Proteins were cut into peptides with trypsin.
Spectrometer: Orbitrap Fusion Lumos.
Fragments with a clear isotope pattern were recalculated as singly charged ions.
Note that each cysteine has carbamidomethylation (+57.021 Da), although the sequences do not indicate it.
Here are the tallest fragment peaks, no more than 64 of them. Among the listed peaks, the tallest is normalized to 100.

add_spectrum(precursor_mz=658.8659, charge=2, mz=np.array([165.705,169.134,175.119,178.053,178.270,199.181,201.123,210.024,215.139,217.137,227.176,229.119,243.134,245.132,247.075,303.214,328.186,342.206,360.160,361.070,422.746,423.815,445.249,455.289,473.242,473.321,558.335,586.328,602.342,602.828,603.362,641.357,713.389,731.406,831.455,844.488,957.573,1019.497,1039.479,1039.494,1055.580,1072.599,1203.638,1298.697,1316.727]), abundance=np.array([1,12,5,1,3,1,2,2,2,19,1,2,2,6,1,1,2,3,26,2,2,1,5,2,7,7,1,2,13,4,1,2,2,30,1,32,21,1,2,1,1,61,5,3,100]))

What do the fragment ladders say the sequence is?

Precursor record: m/z 658.8659 | charge 2+ | neutral mass 1315.717 Da.

Reading from the C-terminal end, the y series starts at water plus a proton (19.018):
y1 175.119: +156.101 = R
y2 303.214: +128.095 = K
y4 473.321: +170.107 = a mass that would fit A + V, or G + L/I
y6 731.406: +258.085 = a mass that would fit E + E
y7 844.488: +113.082 = L/I
y8 957.573: +113.085 = L/I
y9 1072.599: +115.026 = D
y10 1203.638: +131.039 = M
Gap between the last y ion and the whole peptide (MH+): 113.09 = L/I

The b series goes from the N-terminus, and its starting value is a proton (1.007):
b2 245.132: +244.125 = a mass that would fit F + P, or L/I + M
b3 360.160: +115.028 = D
b4 473.242: +113.082 = L/I
b5 586.328: +113.086 = L/I

Result: LMDLL[258.085][170.107]KR, incomplete where a mass is shown. Each L may be isoleucine.

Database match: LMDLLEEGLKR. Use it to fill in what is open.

258.085: EE, 258.085 by calculation
170.107: GL, 170.106 by calculation
Total: 1315.717 Da calculated, 1315.717 Da from the precursor.

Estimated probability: 99%
Fragment annotation:
175.119	y(1)
199.181	internal LL-28
201.123	internal DL-28
215.139	internal LE-28
217.137	a(2)
227.176	internal LL
229.119	internal DL
243.134	internal LE
245.132	b(2)
247.075	internal MD
303.214	y(2)
360.160	b(3)
422.746	y(7)(2+)
445.249	a(4)
473.242	b(4)
473.321	y(4)
558.335	a(5)
586.328	b(5)
713.389	y(6)-18
731.406	y(6)
844.488	y(7)
957.573	y(8)
1055.580	y(9)-17
1072.599	y(9)
1203.638	y(10)
1316.727	parent